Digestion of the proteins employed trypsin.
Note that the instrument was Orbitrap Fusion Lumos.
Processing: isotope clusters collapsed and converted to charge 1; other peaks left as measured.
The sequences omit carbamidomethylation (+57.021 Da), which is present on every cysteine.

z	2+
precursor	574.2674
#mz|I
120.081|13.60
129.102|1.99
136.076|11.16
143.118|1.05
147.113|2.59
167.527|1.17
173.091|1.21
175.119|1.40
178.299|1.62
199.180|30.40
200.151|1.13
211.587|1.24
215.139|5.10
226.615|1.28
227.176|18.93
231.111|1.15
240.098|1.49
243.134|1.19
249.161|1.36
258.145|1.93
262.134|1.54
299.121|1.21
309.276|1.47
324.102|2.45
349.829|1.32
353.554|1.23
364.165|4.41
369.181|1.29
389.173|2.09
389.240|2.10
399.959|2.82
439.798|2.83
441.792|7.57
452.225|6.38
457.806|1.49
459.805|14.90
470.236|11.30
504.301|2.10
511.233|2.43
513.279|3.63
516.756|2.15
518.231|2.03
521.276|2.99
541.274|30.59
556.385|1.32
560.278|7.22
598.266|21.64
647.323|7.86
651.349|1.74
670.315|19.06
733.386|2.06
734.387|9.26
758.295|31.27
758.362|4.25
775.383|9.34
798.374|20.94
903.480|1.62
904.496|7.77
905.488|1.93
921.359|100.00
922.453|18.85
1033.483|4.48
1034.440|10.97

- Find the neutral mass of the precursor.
  Applying (m/z − 1.00728) × 2 yields 1146.520 Da.

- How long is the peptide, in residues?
  Its length is 9 residues.

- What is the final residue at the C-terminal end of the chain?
  It is lysine (K).

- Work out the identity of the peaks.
  147.113 [y1 +K], 364.165 [y3 +CG], 511.233 [y4 +F], 598.266 [y5 +S], 758.295 [y6 +C], 921.359 [y7 +Y], 1034.440 [y8 +L], 227.176 [b2 +LL], 129.102 [y1-H2O], 199.180 [a2], 324.102 [int. YC], 120.081 [immonium F], 136.076 [immonium Y]

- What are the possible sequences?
  LLYCSFCGK
Est. probability: 0.99

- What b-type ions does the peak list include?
  b2.

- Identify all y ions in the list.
  y1, y3, y4, y5, y6, y7 and y8.

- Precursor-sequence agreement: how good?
  +0.1 ppm, based on a calculated m/z of 574.2674.

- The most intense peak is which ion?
  m/z 921.359 is due to y7, that is, the last 7 residues (YCSFCGK), charge 1+.